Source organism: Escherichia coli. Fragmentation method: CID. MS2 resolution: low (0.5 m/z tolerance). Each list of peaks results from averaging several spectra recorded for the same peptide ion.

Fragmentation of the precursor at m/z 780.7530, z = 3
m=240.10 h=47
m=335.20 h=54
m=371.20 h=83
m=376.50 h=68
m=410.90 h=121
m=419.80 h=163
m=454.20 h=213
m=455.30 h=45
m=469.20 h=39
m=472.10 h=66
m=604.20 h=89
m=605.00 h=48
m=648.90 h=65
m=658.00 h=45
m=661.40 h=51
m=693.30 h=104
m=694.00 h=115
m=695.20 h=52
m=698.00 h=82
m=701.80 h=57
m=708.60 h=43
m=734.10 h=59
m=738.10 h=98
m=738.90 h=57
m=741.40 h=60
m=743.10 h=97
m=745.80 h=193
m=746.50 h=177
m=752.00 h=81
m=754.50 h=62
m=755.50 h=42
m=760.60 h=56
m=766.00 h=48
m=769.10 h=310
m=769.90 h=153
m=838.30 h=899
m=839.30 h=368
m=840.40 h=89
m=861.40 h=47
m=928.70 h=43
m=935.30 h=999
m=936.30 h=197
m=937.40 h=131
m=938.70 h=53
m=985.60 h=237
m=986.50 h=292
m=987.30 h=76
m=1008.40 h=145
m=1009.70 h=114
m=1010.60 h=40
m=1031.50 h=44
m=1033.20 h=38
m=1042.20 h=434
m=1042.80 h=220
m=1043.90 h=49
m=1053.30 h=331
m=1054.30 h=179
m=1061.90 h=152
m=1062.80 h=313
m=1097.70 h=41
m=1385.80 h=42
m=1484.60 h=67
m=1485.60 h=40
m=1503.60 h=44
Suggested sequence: EKLTPTYLGESIAVPHGTVEAK (0.99)
Explained intensity: 60%; Bonds covered: 11 of 21; Protein match: PTS system mannitol-specific EIICBA component (mtlA, P00550); Protein's organism: Escherichia coli; Residues whose order the peaks leave open: E1-K2, P5-Y7, G9-I12, G17-E20, A21-K22
Peak assignments: y6 at 604.20 | y7 at 741.40 | y8 at 838.30 | y8^2 at 419.80 | y9^2 at 469.20 | y10 at 1008.40 | y14^2 at 698.00 | y15^2 at 754.50 | y18^2 at 935.30 | y19^2 at 985.60 | y20^2 at 1042.20 | b3 at 371.20 | b4 at 472.10 | b14^2 at 752.00 | b20^2 at 1061.90 | b2-18 at 240.10 | b4-18 at 454.20 | b9-17 at 986.50 | b13-18^2 at 693.30 | b14-18 at 1484.60 | y15-17^2 or y15-18^2 at 745.80 | b20-18^2 or b20-17^2 at 1053.30 | b4-18 13C at 455.30 | y8 13C at 839.30 | b14-18 13C at 1485.60